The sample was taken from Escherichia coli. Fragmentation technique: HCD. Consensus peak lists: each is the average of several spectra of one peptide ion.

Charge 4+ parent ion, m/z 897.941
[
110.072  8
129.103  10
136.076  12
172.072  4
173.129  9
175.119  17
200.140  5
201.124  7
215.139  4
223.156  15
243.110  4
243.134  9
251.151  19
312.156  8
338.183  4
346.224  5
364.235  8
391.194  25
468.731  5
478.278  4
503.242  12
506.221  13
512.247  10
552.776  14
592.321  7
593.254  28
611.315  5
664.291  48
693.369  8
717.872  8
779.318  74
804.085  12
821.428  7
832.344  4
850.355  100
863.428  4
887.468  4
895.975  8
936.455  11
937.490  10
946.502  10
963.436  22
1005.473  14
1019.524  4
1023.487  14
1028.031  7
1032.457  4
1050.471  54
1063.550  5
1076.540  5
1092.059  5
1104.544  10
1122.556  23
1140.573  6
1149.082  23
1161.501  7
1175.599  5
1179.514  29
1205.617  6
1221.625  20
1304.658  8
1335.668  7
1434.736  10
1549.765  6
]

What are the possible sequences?
HIINNTQDSVVNVDKLTYAGNLESLADASDSER
Reliability: almost certain
Alternative assignments: none found

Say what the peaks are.
110.072 imm(H)
136.076 imm(Y)
172.072 internal GN
173.129 internal SL-CO
175.119 y1+
201.124 internal SL
215.139 internal LT
223.156 a2+
243.110 internal AGN
243.134 internal LE
251.151 b2+
338.183 b6-H2O++
346.224 b3-H2O+
364.235 b3+
391.194 y3+
468.731 b8++
478.278 b4+
503.242 b9-H2O++
506.221 y4+
512.247 b9++
552.776 b10-H2O++
592.321 b5+
593.254 y5+
611.315 b11++
664.291 y6+
693.369 b6+
717.872 b13++
779.318 y7+
804.085 b22+++
821.428 b7+
832.344 y8-H2O+
850.355 y8+
887.468 b16-NH3++
895.975 b16++
936.455 b8+
937.490 b26+++
946.502 b17++
963.436 y9+
1005.473 b9-H2O+
1019.524 b18-NH3++
1023.487 b9+
1028.031 b18++
1032.457 y10-H2O+
1050.471 y10+
1063.550 b19++
1092.059 b20++
1104.544 b10-H2O+
1122.556 b10+
1140.573 b21-NH3++
1149.082 b21++
1161.501 y11-H2O+
1179.514 y11+
1205.617 b22++
1221.625 b11+
1304.658 b24-H2O++
1335.668 b12+
1434.736 b13+
1549.765 b14+

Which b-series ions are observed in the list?
b2, b3, b4, b5, b6, b7, b8, b9, b10, b11, b12, b13, b14, b16, b17, b18, b19, b20, b21, b22 and b26.

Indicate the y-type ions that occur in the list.
y1, y3, y4, y5, y6, y7, y8, y9, y10 and y11.